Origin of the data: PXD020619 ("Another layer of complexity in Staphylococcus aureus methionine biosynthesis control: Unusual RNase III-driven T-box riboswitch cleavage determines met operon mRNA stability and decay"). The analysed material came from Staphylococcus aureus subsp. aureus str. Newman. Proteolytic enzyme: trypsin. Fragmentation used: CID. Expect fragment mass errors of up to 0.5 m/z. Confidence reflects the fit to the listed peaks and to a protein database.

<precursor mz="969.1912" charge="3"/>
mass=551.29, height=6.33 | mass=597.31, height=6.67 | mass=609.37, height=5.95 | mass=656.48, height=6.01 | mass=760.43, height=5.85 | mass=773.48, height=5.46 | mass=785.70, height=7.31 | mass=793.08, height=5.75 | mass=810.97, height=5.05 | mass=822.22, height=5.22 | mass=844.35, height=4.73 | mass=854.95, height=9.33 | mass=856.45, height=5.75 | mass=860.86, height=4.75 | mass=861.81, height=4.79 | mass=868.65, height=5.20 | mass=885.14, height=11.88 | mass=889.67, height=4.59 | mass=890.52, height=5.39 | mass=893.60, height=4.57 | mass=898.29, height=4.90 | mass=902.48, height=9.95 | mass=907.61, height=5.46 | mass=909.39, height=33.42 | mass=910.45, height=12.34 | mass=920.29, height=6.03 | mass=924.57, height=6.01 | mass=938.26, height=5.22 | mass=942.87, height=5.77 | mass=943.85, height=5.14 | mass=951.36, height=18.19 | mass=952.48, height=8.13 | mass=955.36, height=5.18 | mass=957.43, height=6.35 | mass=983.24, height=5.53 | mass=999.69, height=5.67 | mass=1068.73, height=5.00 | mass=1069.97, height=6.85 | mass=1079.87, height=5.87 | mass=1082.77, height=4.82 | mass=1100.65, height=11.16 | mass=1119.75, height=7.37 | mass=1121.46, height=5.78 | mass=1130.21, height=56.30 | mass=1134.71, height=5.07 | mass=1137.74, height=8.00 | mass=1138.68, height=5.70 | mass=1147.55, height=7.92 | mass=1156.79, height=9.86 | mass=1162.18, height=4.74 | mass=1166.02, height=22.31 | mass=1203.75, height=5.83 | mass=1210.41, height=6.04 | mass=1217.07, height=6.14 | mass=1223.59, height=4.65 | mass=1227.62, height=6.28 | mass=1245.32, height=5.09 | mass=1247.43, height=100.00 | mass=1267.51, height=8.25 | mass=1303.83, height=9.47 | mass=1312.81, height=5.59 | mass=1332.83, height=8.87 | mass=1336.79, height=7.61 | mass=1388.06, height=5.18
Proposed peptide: DIAIYAPLTGEFVK[Label:13C(6)15N(2)]IEDIPDPVFAQK[Label:13C(6)15N(2)]
Assignment confidence: likely
Measured neutral mass: 2904.552 Da
Matched peaks:
mass=551.29, height=6.33, id=unassigned | mass=597.31, height=6.67, id=unassigned | mass=609.37, height=5.95, id=unassigned | mass=656.48, height=6.01, id=unassigned | mass=760.43, height=5.85, id=unassigned | mass=773.48, height=5.46, id=unassigned | mass=785.70, height=7.31, id=unassigned | mass=793.08, height=5.75, id=unassigned | mass=810.97, height=5.05, id=unassigned | mass=822.22, height=5.22, id=unassigned | mass=844.35, height=4.73, id=unassigned | mass=854.95, height=9.33, id=unassigned | mass=856.45, height=5.75, id=unassigned | mass=860.86, height=4.75, id=unassigned | mass=861.81, height=4.79, id=unassigned | mass=868.65, height=5.20, id=unassigned | mass=885.14, height=11.88, id=b16^2 | mass=889.67, height=4.59, id=unassigned | mass=890.52, height=5.39, id=unassigned | mass=893.60, height=4.57, id=unassigned | mass=898.29, height=4.90, id=unassigned | mass=902.48, height=9.95, id=unassigned | mass=907.61, height=5.46, id=unassigned | mass=909.39, height=33.42, id=y8 | mass=910.45, height=12.34, id=y8 M+1 | mass=920.29, height=6.03, id=unassigned | mass=924.57, height=6.01, id=unassigned | mass=938.26, height=5.22, id=unassigned | mass=942.87, height=5.77, id=unassigned | mass=943.85, height=5.14, id=unassigned | mass=951.36, height=18.19, id=unassigned | mass=952.48, height=8.13, id=unassigned | mass=955.36, height=5.18, id=unassigned | mass=957.43, height=6.35, id=unassigned | mass=983.24, height=5.53, id=unassigned | mass=999.69, height=5.67, id=unassigned | mass=1068.73, height=5.00, id=unassigned | mass=1069.97, height=6.85, id=unassigned | mass=1079.87, height=5.87, id=unassigned | mass=1082.77, height=4.82, id=unassigned | mass=1100.65, height=11.16, id=unassigned | mass=1119.75, height=7.37, id=unassigned | mass=1121.46, height=5.78, id=unassigned | mass=1130.21, height=56.30, id=y20^2 | mass=1134.71, height=5.07, id=unassigned | mass=1137.74, height=8.00, id=y10 | mass=1138.68, height=5.70, id=y10 M+1 | mass=1147.55, height=7.92, id=unassigned | mass=1156.79, height=9.86, id=y21-H2O^2 | mass=1162.18, height=4.74, id=unassigned | mass=1166.02, height=22.31, id=y21^2 | mass=1203.75, height=5.83, id=unassigned | mass=1210.41, height=6.04, id=unassigned | mass=1217.07, height=6.14, id=unassigned | mass=1223.59, height=4.65, id=unassigned | mass=1227.62, height=6.28, id=unassigned | mass=1245.32, height=5.09, id=unassigned | mass=1247.43, height=100.00, id=y22^2 | mass=1267.51, height=8.25, id=unassigned | mass=1303.83, height=9.47, id=unassigned | mass=1312.81, height=5.59, id=unassigned | mass=1332.83, height=8.87, id=unassigned | mass=1336.79, height=7.61, id=unassigned | mass=1388.06, height=5.18, id=unassigned